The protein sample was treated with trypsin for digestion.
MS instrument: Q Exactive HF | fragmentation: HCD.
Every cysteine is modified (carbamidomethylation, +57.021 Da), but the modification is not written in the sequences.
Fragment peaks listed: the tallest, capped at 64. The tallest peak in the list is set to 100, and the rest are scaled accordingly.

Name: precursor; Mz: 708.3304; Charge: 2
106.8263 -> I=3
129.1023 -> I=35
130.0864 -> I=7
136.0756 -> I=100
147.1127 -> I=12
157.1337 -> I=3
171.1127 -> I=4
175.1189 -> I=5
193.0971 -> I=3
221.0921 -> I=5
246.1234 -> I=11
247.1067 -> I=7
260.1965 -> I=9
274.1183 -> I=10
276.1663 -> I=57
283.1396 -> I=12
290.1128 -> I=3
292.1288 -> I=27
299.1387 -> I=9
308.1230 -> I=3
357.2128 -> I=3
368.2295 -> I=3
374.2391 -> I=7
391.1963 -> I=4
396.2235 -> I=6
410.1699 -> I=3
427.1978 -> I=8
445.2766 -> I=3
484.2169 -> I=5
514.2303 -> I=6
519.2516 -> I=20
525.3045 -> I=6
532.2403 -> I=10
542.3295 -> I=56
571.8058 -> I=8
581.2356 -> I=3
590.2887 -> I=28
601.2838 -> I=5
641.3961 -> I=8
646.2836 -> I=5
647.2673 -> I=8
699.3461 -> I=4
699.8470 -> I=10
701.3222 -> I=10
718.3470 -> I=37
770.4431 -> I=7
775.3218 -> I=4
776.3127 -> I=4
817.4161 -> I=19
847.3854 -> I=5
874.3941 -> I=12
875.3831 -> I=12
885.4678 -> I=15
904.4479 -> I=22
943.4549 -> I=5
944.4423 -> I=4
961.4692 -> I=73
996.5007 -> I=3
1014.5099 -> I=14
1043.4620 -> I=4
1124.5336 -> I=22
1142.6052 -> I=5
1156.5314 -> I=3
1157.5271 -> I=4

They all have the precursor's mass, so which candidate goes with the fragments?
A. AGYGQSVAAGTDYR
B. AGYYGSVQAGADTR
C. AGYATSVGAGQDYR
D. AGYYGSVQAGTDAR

Candidate B. Per candidate, the matched b and y ions number 3 for A, 11 for B, 3 for C and 9 for D.

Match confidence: 99%
Fragment assignments: immonium Y at 136.0756 | y1 at 175.1189 | int(GY-CO) at 193.0971 | int(GY) at 221.0921 | b3-H2O at 274.1183 | y2 at 276.1663 | int(YGS-H2O) at 290.1128 | b3 at 292.1288 | int(YGS) at 308.1230 | y3 at 391.1963 | y5 at 519.2516 | b6-H2O at 581.2356 | y6 at 590.2887 | y7-NH3 at 701.3222 | y7 at 718.3470 | y8 at 817.4161 | y9 at 904.4479 | y10-H2O at 943.4549 | y10-NH3 at 944.4423 | y10 at 961.4692 | y11 at 1124.5336